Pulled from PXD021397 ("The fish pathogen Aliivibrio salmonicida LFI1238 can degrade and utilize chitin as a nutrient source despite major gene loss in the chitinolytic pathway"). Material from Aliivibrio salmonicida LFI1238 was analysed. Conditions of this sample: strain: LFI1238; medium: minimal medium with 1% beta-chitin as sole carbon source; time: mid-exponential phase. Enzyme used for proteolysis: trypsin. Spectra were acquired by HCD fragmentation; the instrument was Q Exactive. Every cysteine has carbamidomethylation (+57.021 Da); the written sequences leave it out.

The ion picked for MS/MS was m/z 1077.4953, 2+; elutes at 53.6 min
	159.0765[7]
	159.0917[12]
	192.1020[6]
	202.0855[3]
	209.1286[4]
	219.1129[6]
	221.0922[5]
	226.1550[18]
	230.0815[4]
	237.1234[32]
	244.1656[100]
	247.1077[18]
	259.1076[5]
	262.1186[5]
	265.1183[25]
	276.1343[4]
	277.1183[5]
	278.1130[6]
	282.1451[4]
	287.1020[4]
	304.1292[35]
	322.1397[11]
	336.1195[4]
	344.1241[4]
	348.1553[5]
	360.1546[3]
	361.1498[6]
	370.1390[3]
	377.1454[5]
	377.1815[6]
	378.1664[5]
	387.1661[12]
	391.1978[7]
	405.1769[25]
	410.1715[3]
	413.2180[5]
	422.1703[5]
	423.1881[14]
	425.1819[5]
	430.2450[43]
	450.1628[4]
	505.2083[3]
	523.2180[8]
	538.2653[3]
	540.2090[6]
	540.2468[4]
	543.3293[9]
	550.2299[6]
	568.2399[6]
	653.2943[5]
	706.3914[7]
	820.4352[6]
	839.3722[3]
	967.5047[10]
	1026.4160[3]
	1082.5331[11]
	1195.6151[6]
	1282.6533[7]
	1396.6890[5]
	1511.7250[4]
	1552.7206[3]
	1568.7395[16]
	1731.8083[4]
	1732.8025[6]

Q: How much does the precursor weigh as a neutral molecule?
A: Multiplying (m/z − 1.00728) by 2 gives a neutral mass of 2152.976 Da.

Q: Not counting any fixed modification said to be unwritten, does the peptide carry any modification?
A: The answer is no.

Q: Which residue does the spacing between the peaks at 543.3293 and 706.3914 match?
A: Peak-to-peak difference 163.0621; matches tyrosine (Y), residue mass 163.0633.

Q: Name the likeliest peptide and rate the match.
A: GTYTYGDNSLDFNYLWPK - 0.99

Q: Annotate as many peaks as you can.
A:
b(2)	159.0765
imm. W	159.0917
int YG	221.0922
y(2)-H2O	226.1550
int TY-CO	237.1234
y(2)	244.1656
int TY-H2O	247.1077
int FN	262.1186
int TY	265.1183
int NY	278.1130
b(3)-H2O	304.1292
b(3)	322.1397
int YGD	336.1195
int DFN	377.1454
int NYL	391.1978
b(4)-H2O	405.1769
y(3)-NH3	413.2180
b(4)	423.1881
int FNY	425.1819
y(3)	430.2450
int YGDN	450.1628
int FNYL	538.2653
int DFNY	540.2090
y(4)	543.3293
b(5)-H2O	568.2399
y(5)	706.3914
y(6)	820.4352
y(7)	967.5047
y(8)	1082.5331
y(9)	1195.6151
y(10)	1282.6533
y(11)	1396.6890
y(12)	1511.7250
y(13)	1568.7395
y(14)	1731.8083
y(14) isotope	1732.8025

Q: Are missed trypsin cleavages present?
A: None.

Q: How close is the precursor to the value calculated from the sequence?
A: The expected m/z is 1077.4944, making the error +0.9 ppm.

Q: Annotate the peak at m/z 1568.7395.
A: m/z 1568.7395 represents y(13), namely the last 13 residues (GDNSLDFNYLWPK), charge 1+.